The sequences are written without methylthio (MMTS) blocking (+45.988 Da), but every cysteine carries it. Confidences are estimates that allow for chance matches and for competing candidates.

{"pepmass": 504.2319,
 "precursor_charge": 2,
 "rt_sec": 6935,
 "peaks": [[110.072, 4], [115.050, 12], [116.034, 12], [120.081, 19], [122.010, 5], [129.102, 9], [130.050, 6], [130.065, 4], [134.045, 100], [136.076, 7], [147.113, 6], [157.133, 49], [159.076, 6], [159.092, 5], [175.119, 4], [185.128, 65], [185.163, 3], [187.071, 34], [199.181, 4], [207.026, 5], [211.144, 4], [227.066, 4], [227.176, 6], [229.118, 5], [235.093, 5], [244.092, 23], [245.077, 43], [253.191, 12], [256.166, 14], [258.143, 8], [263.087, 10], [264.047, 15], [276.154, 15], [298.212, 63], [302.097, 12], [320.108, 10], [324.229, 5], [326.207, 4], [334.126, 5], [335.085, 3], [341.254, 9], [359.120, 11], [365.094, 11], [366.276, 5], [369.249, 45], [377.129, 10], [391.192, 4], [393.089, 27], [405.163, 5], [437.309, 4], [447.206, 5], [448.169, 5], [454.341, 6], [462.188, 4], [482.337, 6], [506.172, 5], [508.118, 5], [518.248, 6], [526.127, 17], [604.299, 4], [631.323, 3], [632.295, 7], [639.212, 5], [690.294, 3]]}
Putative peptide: ALLALCGGED
Estimated probability: 0.99
Lower-ranked matches: -
Modifications: only the fixed ones
Formula: C41H70N10O15S2
Calculated mass: 1006.4464 Da
Precursor mass error: +2.9 ppm
Bond coverage: 8 of 9
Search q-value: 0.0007
Order not fixed by the main ion series: A1-L2
Peak assignments: {"115.050": "internal GG", "116.034": "y1-H2O+", "134.045": "y1+", "157.133": "a2+", "159.076": "internal GE-CO", "185.128": "b2+", "187.071": "internal GE", "199.181": "internal LL-CO", "207.026": "internal CG", "227.176": "internal LL", "244.092": "internal GGE", "245.077": "y2-H2O+", "263.087": "y2+", "264.047": "internal CGG", "298.212": "b3+", "302.097": "y3-H2O+", "320.108": "y3+", "334.126": "internal ALC", "341.254": "a4+", "359.120": "y4-H2O+", "369.249": "b4+", "377.129": "y4+", "393.089": "internal CGGE", "447.206": "internal LALC", "454.341": "a5+", "482.337": "b5+", "508.118": "y5-H2O+", "526.127": "y5+", "631.323": "b6+", "639.212": "y6+"}

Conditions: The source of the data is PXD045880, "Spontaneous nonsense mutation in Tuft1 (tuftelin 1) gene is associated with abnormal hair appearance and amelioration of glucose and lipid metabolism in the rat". Sampled organism(s): Rattus norvegicus. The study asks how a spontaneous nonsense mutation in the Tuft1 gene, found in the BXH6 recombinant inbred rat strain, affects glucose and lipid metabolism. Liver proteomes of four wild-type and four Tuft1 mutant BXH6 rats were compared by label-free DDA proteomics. The sample: strain: BXH6 recombinant inbred; material: liver; genotype: Tuft1 nonsense mutant. Enzyme: trypsin. The instrument was Orbitrap Exploris 480, and the fragmentation method was HCD.